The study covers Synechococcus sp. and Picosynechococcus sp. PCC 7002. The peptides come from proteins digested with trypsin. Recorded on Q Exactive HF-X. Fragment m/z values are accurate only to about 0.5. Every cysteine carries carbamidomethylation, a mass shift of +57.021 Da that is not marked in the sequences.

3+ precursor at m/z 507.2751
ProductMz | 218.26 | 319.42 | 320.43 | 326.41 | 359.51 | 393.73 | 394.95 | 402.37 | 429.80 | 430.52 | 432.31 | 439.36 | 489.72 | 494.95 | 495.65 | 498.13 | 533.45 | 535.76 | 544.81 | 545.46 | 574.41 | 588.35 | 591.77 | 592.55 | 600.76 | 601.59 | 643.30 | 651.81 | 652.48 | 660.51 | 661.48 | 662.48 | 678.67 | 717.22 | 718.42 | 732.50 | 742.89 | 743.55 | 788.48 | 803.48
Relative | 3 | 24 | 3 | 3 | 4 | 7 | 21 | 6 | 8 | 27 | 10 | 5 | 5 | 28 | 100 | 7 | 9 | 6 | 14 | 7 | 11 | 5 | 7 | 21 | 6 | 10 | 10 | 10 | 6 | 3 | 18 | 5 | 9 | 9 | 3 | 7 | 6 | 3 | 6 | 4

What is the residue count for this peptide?
15 residues long.

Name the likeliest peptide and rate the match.
QGAFALEAAQTLTAK
Estimated confidence: high, 99%

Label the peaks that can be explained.
b9++ = 430.52; y3 = 319.42; b8++ = 394.95; b12-H2O++ = 592.55; y6 = 661.48; b11++ = 544.81; b13++ = 651.81; y4 = 432.31; b12++ = 601.59; b14-H2O++ = 678.67; y5 = 533.45; y7 = 732.50; y8++ = 402.37; b8 = 788.48; b6 = 588.35; y6 M+1 = 662.48; y8 = 803.48; y2 = 218.26

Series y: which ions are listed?
y2, y3, y4, y5, y6, y7 and y8.